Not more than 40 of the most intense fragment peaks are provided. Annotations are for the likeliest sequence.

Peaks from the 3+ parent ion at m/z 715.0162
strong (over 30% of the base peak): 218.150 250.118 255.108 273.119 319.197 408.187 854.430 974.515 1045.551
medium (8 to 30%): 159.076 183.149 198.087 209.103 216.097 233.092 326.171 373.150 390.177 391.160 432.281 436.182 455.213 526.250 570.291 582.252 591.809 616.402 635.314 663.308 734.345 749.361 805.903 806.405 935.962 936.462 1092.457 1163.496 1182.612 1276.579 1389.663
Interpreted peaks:
218.150,y_2+
319.197,y_3+
432.281,y_4+
616.402,y_6+
974.515,y_10+
1045.551,y_11+
1182.612,y_12+
591.809,y_12++
749.361,y_15++
805.903,y_16++
854.430,y_17++
935.962,y_18++
159.076,b_2+
273.119,b_3+
436.182,b_4+
255.108,b_3-H2O+
408.187,a_4+
198.087,int(TN-H2O)
209.103,int(AH)
216.097,int(TN)
326.171,int(PLD)
455.213,int(PLDE)
526.250,int(PLDEA)
663.308,int(PLDEAH)
806.405,y_16++ 13C
936.462,y_18++ 13C
Proposed sequence: GTNYPLDEAHAGGEDALLTAK
How sure: near certain
PTMs: none
Chemical formula: C92H143N25O34
Theoretical neutral mass: 2142.0229 Da
Species: Roseburia intestinalis
Residues whose order the peaks leave open: G1-T2, D7-A9, G12-D15, A16-L17, A20-K21

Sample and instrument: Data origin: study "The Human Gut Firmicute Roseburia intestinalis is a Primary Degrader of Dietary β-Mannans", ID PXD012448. Organism of origin: Roseburia intestinalis L1-82. Conditions of this sample: strain: L1-82; genome: PRJNA30005; medium: YCFA with 0.5% glucose; time: mid-exponential phase. The peptides result from digestion with trypsin. MS instrument: Q Exactive | fragmentation: HCD.